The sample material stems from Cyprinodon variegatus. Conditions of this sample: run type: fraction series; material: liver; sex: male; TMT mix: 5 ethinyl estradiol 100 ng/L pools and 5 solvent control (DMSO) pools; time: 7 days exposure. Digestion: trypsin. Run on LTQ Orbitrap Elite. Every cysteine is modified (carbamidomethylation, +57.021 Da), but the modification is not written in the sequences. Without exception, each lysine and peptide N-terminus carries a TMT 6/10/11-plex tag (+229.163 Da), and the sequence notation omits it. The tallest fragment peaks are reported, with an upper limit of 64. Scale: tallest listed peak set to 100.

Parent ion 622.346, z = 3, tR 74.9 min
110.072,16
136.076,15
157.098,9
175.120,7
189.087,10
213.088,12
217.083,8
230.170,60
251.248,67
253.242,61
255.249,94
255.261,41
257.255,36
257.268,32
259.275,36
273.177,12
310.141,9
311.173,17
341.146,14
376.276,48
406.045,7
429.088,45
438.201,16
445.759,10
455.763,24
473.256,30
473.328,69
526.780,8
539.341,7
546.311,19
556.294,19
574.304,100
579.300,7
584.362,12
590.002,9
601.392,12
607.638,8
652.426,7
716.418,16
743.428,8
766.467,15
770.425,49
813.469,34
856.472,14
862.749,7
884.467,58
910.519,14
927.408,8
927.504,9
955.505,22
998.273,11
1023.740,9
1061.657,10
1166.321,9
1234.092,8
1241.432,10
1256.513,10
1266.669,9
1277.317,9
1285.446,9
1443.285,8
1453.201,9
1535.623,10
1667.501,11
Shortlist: {"GGETPVNAPPDQPK": "almost certain, 99%"}
PTMs: only the fixed ones
Chemical formula: C76[13C]8H135N19[15N]2O26
Calculated monoisotopic mass: 1864.0096 Da
Backbone bonds with an ion: 10 of 13
From protein: Protein LYRIC-like (A0A3Q2EIF1)
Residues: 211-224
Peak annotations:
intact tag	230.170
int(PPD)	310.141
int(PVN)	311.173
int(PDQ)	341.146
y1	376.276
int(PPDQ)	438.201
y6 2+	455.763
b3	473.256
y2	473.328
a4	546.311
b4-H2O	556.294
b4	574.304
y3-NH3	584.362
y3	601.392
y4	716.418
b6	770.425
y5	813.469
a7	856.472
b7	884.467
y6	910.519
a8	927.504
b8	955.505